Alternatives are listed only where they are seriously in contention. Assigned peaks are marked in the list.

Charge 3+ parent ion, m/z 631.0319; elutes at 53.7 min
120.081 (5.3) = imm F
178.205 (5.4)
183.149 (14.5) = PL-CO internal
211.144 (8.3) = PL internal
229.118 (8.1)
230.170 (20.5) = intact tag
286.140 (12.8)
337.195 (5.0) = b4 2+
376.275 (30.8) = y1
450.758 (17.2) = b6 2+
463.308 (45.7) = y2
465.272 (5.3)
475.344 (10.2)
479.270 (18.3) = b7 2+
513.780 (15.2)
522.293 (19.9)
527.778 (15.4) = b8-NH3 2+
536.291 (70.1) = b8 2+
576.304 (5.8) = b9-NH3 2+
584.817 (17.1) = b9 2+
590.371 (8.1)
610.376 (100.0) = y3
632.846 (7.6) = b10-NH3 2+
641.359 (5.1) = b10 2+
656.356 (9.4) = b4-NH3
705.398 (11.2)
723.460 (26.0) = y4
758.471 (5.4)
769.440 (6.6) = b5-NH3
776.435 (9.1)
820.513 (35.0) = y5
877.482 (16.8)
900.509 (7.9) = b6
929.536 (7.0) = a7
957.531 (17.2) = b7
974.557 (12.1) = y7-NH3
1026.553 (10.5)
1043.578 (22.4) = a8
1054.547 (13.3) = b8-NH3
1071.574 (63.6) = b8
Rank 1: [+229.1629]-RAESLNGNPLFSK[+229.1629] (almost certain, 99%)
Modified residues: a TMT 6/10/11-plex tag on the N-terminus and a TMT 6/10/11-plex tag on K13
Error: +0.5 ppm
Intensity explained: 82%
Cleavages seen: 8 of 12
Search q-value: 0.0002
From protein: Ferrochelatase, mitochondrial (Fech, P22315)
Order not fixed by the main ion series: R1-S4, L5-N6

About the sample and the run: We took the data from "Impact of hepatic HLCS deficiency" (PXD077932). The sample comes from Mus musculus. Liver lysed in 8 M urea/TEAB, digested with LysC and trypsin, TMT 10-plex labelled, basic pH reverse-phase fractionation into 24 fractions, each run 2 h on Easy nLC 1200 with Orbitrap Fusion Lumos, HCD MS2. Sample conditions: run type: fraction series; material: liver; genotype: Hlcs floxed; time: 24 h fasted; tmt mix: eGFP-injected control and iCre-injected Hlcs liver knockout; fraction: 10. Enzymatic digestion was performed using trypsin. Acquisition: HCD on Orbitrap Fusion Lumos.